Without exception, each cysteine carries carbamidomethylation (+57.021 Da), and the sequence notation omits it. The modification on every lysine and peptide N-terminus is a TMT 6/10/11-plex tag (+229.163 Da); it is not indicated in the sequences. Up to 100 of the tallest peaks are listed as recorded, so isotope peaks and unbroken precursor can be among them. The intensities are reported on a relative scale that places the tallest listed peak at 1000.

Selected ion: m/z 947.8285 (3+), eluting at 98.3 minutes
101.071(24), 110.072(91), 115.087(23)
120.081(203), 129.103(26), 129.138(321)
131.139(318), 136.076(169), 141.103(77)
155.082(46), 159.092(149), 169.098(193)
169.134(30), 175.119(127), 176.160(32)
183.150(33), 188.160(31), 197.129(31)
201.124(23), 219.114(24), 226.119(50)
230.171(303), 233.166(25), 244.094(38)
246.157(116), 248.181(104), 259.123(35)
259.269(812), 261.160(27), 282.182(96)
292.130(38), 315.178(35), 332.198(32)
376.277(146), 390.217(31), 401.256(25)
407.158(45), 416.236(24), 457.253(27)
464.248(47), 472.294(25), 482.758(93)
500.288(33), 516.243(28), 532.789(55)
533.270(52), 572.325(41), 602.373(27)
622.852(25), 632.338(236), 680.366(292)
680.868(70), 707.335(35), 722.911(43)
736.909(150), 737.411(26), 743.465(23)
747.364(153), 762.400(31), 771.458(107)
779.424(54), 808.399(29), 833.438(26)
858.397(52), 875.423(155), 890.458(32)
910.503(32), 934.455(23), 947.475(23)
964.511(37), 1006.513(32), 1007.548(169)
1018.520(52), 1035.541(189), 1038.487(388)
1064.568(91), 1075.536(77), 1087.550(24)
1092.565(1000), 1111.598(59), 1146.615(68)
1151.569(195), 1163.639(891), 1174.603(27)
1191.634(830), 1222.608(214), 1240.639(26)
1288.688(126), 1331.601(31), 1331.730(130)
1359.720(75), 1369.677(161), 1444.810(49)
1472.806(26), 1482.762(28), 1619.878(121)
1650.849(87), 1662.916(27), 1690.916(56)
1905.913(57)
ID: RTYEQGAGVPALFAIYQDVTGEAR
Assignment confidence: almost certain
Modified residues: only the fixed ones | Formula: C124[13C]4H198N33[15N]O39 | Monoisotopic mass: 2840.4660 Da | Matched intensity: 78% | Protein match: Ketol-acid reductoisomerase (NADP(+)) (ilvC, P37253)
Fragment assignments:
175.119  y1
246.157  y2
533.270  y5
632.338  y6
747.364  y7
875.423  y8
1038.487  y9
1151.569  y10
1222.608  y11
1369.677  y12
1482.762  y13
1650.849  y15
779.424  b4
390.217  b4 2+
964.511  b6
482.758  b6 2+
1035.541  b7
1092.565  b8
1191.634  b9
1288.688  b10
1359.720  b11
680.366  b11 2+
1472.806  b12
736.909  b12 2+
1619.878  b13
1690.916  b14
516.243  y5-NH3
858.397  y8-NH3
1087.550  y21-H2O 2+
762.400  b4-NH3
890.458  b5-NH3
1018.520  b7-NH3
1075.536  b8-NH3
1174.603  b9-NH3
1007.548  a7
1064.568  a8
1163.639  a9
1331.730  a11
1444.810  a12
1662.916  a14
141.103  PA-CO internal
169.098  PA internal
169.134  VP-CO internal
197.129  VP internal
201.124  VT internal
219.114  FA internal
233.166  LF-CO internal
244.094  QD internal
261.160  LF internal
282.182  PAL internal
292.130  YQ internal
332.198  ALF internal
407.158  YQD internal
500.288  PALFA internal
101.071  imm(Q)
120.081  imm(F)
136.076  imm(Y)
230.171  whole tag
129.138  reporter
131.139  reporter
680.868  b11 2+ 13C
737.411  b12 2+ 13C

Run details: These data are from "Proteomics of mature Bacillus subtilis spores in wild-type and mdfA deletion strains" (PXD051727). Taxonomy: Bacillus subtilis PY79. Experimental condition: strain: PY79; material: mature spores; extract: high pH reversed-phase peptide fraction; fraction: 4. Protein cleavage by trypsin. The mass spectrometer was Orbitrap Fusion.